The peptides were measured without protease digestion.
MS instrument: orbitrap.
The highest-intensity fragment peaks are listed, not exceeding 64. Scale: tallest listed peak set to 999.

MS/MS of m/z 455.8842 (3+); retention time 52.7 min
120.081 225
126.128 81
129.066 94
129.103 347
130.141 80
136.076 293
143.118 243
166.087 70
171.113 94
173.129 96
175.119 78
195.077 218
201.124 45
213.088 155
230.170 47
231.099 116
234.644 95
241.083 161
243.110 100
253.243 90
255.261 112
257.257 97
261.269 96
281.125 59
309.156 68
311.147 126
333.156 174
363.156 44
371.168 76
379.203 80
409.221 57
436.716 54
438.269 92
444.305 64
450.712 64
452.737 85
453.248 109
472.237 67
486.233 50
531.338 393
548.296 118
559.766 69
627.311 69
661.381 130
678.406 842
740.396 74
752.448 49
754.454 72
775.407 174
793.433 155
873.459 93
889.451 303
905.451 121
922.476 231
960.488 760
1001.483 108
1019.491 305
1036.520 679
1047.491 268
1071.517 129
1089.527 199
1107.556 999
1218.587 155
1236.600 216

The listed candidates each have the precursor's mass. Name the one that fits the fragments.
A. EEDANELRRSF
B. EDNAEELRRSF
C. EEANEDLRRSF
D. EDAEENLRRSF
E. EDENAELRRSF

C, that is, EEANEDLRRSF.

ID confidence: 0.99
Assignments: y_9 = 1107.56 | y_5 = 678.41 | y_8 = 1036.52 | y_8-NH3 = 1019.49 | y_7 = 922.48 | Imm-F = 120.08 | y_10 = 1236.60 | b_2-H2O = 241.08 | y_6 = 793.43 | y_10-H2O = 1218.59 | y_5-NH3 = 661.38 | y_7-NH3 = 905.45 | y_4-NH3 = 548.30 | a_2 = 231.10 | y_7-H2O²⁺ = 452.74 | y_1 = 166.09 | y_3 = 409.22